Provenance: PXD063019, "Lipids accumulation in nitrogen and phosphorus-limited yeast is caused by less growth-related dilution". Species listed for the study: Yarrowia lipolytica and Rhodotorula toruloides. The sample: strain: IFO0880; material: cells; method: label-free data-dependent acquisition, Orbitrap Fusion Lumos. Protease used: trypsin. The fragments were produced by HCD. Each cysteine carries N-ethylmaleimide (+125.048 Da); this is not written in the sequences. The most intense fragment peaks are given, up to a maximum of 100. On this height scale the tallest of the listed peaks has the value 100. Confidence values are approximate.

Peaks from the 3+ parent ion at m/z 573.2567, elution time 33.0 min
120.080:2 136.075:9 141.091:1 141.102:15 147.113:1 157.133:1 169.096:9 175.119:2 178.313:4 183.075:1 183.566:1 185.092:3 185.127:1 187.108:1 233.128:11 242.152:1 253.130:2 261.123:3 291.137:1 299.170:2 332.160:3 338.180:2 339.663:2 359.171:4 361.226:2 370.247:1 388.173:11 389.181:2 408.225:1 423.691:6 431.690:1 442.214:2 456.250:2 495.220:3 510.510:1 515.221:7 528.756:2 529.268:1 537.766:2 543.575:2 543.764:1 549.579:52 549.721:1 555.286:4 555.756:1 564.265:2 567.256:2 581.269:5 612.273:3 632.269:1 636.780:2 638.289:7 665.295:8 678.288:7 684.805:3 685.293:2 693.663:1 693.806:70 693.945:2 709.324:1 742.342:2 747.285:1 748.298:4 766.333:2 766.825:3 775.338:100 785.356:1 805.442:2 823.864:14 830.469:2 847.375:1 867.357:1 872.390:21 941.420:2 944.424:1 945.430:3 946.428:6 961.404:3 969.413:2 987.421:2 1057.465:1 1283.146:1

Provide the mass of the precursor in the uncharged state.
The calculation (m/z − 1.00728) × 3 returns 1716.748 Da.

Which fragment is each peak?
120.080	Imm-F
136.075	Imm-Y
141.102	a2
169.096	b2
233.128	int(PY-CO)
261.123	int(PY)
291.137	y5^2+
332.160	b3
338.180	y2
389.181	b4
423.691	b8^2+
549.579	y15^3+
567.256	parent-H2O^3+
581.269	y5
636.780	y11^2+
638.289	y6
665.295	y12^2+
684.805	y13-H2O^2+
685.293	y13-NH3^2+
693.806	y13^2+
766.333	y14-H2O^2+
766.825	y14-NH3^2+
775.338	y14^2+
785.356	y7
823.864	y15^2+
872.390	y8
969.413	y9-H2O
987.421	y9

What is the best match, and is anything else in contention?
APYGGERDSFGGGERY [0.99]